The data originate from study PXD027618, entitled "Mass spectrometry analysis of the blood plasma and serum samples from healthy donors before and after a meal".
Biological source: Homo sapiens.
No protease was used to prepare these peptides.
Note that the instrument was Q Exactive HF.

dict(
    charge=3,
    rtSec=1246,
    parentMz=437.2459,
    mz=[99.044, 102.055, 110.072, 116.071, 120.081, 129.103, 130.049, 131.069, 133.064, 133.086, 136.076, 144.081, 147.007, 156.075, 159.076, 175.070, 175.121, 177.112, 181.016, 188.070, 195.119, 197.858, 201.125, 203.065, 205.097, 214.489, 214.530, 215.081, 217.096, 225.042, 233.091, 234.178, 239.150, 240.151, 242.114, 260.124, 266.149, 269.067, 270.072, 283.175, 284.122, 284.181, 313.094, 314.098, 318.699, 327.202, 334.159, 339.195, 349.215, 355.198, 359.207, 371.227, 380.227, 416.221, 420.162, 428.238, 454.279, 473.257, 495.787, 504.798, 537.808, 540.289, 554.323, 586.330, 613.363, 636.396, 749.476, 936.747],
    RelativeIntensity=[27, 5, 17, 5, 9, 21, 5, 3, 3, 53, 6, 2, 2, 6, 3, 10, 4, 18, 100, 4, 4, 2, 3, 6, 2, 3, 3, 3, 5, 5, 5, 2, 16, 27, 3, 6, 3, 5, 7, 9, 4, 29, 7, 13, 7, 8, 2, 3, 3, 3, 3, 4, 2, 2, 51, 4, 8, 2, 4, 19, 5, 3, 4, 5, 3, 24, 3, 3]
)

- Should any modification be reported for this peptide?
  No, there is none to report.

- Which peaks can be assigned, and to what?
  175.12 is y1 | 636.40 is y5 | 318.70 is y5^2 | 749.48 is y6 | 454.28 is y8^2 | 504.80 is y9^2 | 554.32 is y10^2 | 203.07 is b2 | 495.79 is y9-18^2 | 284.12 is b3-18 | 175.07 is a2 | 110.07 is imm(H)

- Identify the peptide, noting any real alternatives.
  DSVTGTLPKVHR [99%]

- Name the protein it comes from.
  Plasma kallikrein (KLKB1, P03952), residues 81 to 92.